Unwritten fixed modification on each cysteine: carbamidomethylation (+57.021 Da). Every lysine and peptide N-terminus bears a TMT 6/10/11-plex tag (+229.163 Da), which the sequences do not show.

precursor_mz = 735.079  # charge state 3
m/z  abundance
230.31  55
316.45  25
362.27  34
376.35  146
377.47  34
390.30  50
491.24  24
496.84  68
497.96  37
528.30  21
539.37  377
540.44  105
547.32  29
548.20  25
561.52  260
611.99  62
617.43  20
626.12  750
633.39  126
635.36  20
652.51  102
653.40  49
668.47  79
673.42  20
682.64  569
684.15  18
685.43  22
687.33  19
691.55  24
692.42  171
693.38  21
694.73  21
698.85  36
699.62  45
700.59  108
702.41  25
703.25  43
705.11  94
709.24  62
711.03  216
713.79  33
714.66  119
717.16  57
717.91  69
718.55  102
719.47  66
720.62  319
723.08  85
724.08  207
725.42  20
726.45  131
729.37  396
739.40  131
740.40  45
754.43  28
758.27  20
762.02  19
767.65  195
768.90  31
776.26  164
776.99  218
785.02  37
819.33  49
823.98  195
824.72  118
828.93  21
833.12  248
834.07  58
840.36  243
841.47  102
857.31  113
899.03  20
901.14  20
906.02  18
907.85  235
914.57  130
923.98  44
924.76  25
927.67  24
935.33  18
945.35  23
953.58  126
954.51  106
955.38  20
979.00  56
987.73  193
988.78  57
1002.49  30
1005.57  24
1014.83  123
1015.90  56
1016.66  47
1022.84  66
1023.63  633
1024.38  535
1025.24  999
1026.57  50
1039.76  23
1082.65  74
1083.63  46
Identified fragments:
  376.35 y1
  539.37 y2
  652.51 y3
  739.40 y4
  840.36 y5
  953.58 y6
  1082.65 y7
  785.02 y9^2
  857.31 y11^2
  907.85 y12^2
  390.30 b1
  491.24 b2
  561.52 b6^2
  626.12 b7^2
  682.64 b8^2
  833.12 b11^2
  914.57 b12^2
  724.08 b9-H2O^2
  767.65 b10-H2O^2
  823.98 b11-H2O^2
  362.27 a1
  776.26 b10^2 or y9-H2O^2
  729.37 precursor-H2O^3
  377.47 y1+i
  540.44 y2+i
  653.40 y3+i
  740.40 y4+i
  841.47 y5+i
  1083.63 y7+i
Leading candidate: CTGSKEEITSIYK (secure, 99%)
Modifications: only the fixed ones; Chemical formula: C88[13C]12H166N19[15N]3O30S; Cleavages seen: 10 of 12; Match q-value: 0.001; Protein match: GPI inositol-deacylase (Pgap1, Q3UUQ7); Taxon: Mus musculus

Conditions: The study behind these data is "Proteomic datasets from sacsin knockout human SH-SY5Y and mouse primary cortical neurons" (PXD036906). The specimen is from Mus musculus. Digestion enzyme: trypsin. Fragmentation by CID. The fragment scans are low resolution (about ±0.5 m/z).